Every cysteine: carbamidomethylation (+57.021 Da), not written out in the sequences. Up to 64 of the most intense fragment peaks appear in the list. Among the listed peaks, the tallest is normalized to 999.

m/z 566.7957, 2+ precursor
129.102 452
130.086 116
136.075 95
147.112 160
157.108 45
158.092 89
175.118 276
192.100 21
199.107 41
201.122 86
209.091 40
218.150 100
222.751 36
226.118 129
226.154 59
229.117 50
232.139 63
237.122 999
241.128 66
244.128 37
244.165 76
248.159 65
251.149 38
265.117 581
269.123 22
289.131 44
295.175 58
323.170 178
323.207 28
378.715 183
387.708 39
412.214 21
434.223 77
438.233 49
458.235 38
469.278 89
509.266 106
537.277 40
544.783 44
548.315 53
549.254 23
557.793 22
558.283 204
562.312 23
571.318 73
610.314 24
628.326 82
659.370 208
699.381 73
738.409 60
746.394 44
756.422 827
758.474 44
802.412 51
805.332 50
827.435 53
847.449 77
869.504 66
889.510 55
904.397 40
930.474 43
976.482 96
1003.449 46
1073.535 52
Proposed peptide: RETALQQMR
P(correct): 0.99
Other possibilities: nothing close
Modified residues: none
Molecular formula: C45H81N17O15S
Calculated monoisotopic mass: 1131.5819 Da
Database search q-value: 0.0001
Protein match: Centrosomal protein of 85 kDa (Cep85, Q8BMK0)
Residues the ladder does not order: none
Labelled peaks: y1 = 175.118 | precursor-NH3 2+ = 558.283 | y8 = 976.482 | y1-NH3 = 158.092 | y3 = 434.223 | y7 = 847.449 | b6 = 699.381 | b5 = 571.318 | b7 = 827.435 | y1-H2O = 157.108 | y2-NH3 = 289.131 | y6 = 746.394 | b4 = 458.235 | b2-NH3 = 269.123 | precursor-H2O 2+ = 557.793

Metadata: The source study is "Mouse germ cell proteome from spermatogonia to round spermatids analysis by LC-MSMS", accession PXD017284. In terms of species, the sample is from Mus musculus. Digestion protease: trypsin. Recorded with HCD fragmentation (instrument: Q Exactive HF).